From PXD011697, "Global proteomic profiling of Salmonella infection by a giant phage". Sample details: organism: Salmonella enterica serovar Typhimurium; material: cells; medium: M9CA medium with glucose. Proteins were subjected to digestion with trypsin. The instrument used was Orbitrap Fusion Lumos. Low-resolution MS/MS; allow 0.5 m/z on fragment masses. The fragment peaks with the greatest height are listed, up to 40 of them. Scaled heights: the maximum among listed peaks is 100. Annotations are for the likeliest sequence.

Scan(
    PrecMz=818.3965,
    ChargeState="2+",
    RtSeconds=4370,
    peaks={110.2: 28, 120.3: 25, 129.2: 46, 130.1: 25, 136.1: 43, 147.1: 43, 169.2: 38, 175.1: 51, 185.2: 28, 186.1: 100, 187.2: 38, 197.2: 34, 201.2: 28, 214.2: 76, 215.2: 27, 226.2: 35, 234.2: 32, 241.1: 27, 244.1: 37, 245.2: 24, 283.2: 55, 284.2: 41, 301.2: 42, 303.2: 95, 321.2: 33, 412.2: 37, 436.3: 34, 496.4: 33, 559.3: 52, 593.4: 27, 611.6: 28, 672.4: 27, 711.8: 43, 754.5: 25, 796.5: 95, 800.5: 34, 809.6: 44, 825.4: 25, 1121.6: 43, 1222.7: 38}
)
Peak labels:
immonium F: 120.3
y1-H2O: 129.2
y1: 147.1
y2: 234.2
y3: 321.2
y4: 436.3
b4: 496.4
parent-H2O 2+: 809.6
b7: 825.4
Best match: (+26)-TRPDLSEIFDDSSK, probability 65%
Neutral mass: 1634.778 Da